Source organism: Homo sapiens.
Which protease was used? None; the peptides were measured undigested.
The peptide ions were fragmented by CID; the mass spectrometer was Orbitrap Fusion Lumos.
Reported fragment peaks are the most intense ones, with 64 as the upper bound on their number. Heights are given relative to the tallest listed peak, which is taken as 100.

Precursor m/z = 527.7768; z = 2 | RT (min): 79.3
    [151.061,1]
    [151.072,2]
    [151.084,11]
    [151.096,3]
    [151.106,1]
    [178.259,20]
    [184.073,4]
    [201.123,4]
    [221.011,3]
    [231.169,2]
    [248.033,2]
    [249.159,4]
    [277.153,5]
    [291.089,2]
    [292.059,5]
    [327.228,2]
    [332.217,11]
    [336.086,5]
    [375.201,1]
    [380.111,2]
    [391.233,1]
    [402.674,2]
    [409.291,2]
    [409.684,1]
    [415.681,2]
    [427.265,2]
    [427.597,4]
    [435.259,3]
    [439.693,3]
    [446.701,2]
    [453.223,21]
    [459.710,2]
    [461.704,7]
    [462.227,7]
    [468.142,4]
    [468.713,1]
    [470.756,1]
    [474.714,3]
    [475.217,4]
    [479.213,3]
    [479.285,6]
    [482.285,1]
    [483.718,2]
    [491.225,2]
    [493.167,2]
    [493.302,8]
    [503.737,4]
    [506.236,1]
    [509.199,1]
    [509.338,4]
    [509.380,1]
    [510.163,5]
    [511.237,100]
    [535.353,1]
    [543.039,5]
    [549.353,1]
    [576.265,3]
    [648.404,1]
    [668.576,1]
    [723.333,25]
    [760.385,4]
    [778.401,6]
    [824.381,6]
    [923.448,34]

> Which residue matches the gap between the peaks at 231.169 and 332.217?
Spacing 101.048 -> threonine (T), residue mass 101.048.

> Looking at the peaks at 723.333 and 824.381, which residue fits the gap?
Measured gap 101.048 versus residue mass 101.048: a match to threonine (T).

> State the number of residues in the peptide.
Length: 9 residues.

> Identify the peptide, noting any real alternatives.
1) IYPDSFTVL 99%

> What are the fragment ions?
y_2 at 231.169; a_2 at 249.159; b_2 at 277.153; y_3 at 332.217; y_4 at 479.285; b_5 at 576.265; b_6 at 723.333; y_7-H2O at 760.385; y_7 at 778.401; b_7 at 824.381; b_8 at 923.448

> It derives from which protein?
RWD domain-containing protein 1 (RWDD1, Q9H446), residues 18 to 26.